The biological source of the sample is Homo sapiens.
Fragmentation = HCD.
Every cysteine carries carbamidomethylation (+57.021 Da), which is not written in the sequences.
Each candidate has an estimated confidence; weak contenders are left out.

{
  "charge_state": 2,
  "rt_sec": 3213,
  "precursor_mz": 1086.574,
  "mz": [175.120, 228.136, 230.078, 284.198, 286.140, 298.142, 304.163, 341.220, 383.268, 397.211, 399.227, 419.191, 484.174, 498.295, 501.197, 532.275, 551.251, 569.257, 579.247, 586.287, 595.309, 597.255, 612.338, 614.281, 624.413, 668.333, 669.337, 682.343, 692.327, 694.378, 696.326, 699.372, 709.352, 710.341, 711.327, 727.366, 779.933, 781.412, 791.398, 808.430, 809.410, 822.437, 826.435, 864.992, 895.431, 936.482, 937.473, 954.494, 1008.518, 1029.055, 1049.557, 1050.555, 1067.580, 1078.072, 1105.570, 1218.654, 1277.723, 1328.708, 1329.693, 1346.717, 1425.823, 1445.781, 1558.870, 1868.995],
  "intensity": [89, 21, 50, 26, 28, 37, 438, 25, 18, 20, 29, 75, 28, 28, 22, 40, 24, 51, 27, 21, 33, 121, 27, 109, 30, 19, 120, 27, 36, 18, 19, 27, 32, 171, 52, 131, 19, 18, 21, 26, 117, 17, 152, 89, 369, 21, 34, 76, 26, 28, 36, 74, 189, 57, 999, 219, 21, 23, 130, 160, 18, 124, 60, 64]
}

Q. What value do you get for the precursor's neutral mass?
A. Take the m/z, subtract 1.00728, multiply what remains by 2, and you get 2171.133 Da.

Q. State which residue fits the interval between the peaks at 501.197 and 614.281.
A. The residue mass of leucine or isoleucine (L/I) is 113.084, which matches the gap of 113.084.

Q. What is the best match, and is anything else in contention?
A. DNVDGLLVQLPLPEHIDER (confident, 99%)

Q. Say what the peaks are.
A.
ion	m/z
y9	1105.57
y2	304.16
y7	895.43
y10	1218.65
b10	1067.58
b7-NH3	710.34
y11	1346.72
b8	826.44
b7	727.37
y11-NH3	1329.69
y12	1445.78
b6-NH3	597.26
y5	669.34
b8-NH3	809.41
b6	614.28
y15++	864.99
y1	175.12
b9	954.49
y3	419.19
b10-NH3	1050.56
b17	1869.00
y13	1558.87
b2	230.08
y4	532.28
b9-NH3	937.47
b7-H2O	709.35
int. DGLL	399.23
y18++	1029.06
int. DGL	286.14
b5-NH3	484.17
a7	699.37
y8	1008.52
b8-H2O	808.43
int. GLL	284.20
int. LVQ	341.22
y11-H2O	1328.71
b5	501.20
b9-H2O	936.48
b12	1277.72
a6	586.29
int. VQ	228.14
y13++	779.93
int. GLLV	383.27

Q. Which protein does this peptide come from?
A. Bifunctional methylenetetrahydrofolate dehydrogenase/cyclohydrolase, mitochondrial (MTHFD2, P13995), residues 124 to 142.